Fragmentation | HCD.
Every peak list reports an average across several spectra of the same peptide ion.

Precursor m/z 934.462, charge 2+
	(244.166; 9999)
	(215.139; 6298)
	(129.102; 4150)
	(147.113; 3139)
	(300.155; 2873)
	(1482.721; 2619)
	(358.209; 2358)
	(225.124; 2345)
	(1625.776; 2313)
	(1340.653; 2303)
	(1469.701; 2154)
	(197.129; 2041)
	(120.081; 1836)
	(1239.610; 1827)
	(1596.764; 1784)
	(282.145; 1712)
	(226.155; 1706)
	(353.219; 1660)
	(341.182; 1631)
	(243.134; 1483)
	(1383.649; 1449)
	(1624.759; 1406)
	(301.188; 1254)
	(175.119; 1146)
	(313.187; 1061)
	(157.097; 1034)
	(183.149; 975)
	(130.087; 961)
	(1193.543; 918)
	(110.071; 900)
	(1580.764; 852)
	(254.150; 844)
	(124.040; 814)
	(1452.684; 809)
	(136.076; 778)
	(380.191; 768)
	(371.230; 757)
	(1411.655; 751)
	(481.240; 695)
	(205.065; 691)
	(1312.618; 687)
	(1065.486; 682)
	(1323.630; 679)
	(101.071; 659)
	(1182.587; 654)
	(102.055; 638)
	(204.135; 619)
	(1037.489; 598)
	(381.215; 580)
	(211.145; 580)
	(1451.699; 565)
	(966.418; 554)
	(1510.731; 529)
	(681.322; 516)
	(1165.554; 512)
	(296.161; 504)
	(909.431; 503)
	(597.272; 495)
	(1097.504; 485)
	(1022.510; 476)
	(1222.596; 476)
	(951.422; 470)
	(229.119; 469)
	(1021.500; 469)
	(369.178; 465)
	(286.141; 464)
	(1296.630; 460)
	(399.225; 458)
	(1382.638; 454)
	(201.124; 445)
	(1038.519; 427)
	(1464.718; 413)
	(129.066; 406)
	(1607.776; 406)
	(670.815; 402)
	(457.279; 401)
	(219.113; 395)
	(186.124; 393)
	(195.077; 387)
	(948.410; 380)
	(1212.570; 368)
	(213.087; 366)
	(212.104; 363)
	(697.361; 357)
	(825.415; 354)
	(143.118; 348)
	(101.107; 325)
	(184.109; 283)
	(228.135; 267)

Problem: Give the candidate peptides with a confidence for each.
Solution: EIGVETGGSNVQFAVNPK with a sodium ion in place of a proton (+21.982 Da) (unlocalised)
Match probability: 0.99

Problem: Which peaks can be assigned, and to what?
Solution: 147.113 (y1) | 244.166 (y2) | 358.209 (y3) | 457.279 (y4) | 1469.701 (y14) | 1625.776 (y16) | 243.134 (b2) | 300.155 (b3) | 399.225 (b4) | 966.418 (b10) | 1065.486 (b11) | 1193.543 (b12) | 1411.655 (b14) | 1510.731 (b15) | 1624.759 (b16) | 129.102 (y1-H2O) | 130.087 (y1-NH3) | 226.155 (y2-H2O) | 341.182 (y3-NH3) | 1451.699 (y14-H2O) | 1452.684 (y14-NH3) | 225.124 (b2-H2O) | 282.145 (b3-H2O) | 381.215 (b4-H2O) | 948.410 (b10-H2O) | 102.055 (a1) | 215.139 (a2) | 371.230 (a4) | 1037.489 (a11) | 1165.554 (a12) | 1383.649 (a14) | 1482.721 (a15) | 1596.764 (a16) | 157.097 (internal-GV) | 184.109 (internal-NP-CO) | 212.104 (internal-NP) | 219.113 (internal-FA) | 228.135 (internal-VQ) | 101.071 (imm. Q) | 101.107 (imm. K) | 120.081 (imm. F)

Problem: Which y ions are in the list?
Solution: y1, y2, y3, y4, y14 and y16.